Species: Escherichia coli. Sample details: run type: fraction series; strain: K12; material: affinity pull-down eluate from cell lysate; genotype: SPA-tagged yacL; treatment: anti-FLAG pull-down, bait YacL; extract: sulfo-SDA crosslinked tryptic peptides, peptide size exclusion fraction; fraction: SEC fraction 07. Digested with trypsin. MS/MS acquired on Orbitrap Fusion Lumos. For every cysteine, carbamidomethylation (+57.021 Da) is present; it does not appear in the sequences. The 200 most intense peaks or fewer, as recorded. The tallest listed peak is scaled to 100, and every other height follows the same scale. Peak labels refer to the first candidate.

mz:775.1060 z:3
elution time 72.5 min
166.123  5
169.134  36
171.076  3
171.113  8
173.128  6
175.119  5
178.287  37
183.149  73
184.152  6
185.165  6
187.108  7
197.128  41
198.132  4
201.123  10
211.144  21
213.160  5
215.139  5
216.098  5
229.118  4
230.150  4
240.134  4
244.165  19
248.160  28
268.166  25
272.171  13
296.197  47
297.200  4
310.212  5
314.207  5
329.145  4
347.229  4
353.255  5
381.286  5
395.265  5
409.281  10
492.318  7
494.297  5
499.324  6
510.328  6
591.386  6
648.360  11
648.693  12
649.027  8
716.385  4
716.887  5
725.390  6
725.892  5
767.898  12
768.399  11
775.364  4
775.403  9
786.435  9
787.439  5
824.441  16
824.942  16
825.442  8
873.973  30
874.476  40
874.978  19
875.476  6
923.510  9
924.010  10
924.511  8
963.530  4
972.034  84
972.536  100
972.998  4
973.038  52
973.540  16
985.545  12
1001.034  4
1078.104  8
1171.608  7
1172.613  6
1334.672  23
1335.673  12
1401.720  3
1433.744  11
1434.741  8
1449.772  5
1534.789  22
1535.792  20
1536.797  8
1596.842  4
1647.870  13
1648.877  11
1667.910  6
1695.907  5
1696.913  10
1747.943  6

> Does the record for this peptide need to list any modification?
None.

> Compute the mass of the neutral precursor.
2322.296 Da, obtained as 3 × (m/z − 1.00728).

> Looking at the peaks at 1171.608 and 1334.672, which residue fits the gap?
Taking the difference yields 163.064, in agreement with tyrosine (Y), residue mass 163.063.

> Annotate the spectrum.
- 248.160: y2 +TK
- 347.229: y3 +V
- 494.297: y4 +F
- 985.545: y8
- 1171.608: y10 +AD
- 1334.672: y11 +Y
- 1433.744: y12 +V
- 1534.789: y13 +T
- 767.898: y13^2
- 1647.870: y14 +I
- 824.441: y14^2
- 873.973: y15^2 +V
- 923.510: y16^2 +V
- 972.034: y17^2 +P
- 171.113: b2 +GL
- 268.166: b3 +P
- 230.150: y2-18
- 725.390: y6-17
- 963.530: y17-17^2
- 296.197: internal-PVV
- 310.212: internal-IPV
- 314.207: internal-VIT
- 409.281: internal-IPVV
- 510.328: internal-PVVIT
- 297.200: internal-PVV iso1
- 768.399: y13^2 iso1
- 824.942: y14^2 iso1
- 825.442: y14^2 iso2
- 874.476: y15^2 iso1
- 874.978: y15^2 iso2
- 875.476: y15^2 iso3
- 924.010: y16^2 iso1
- 924.511: y16^2 iso2
- 972.536: y17^2 iso1
- 973.038: y17^2 iso2
- 973.540: y17^2 iso3
- 1172.613: y10 iso1
- 1335.673: y11 iso1
- 1434.741: y12 iso1
- 1535.792: y13 iso1
- 1536.797: y13 iso2
- 1648.877: y14 iso1

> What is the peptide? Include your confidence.
GLPIPVVITVYADRSFTFVTK (prob. 99%)

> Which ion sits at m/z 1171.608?
m/z 1171.608: y10, the last 10 residues (ADRSFTFVTK), charge 1+.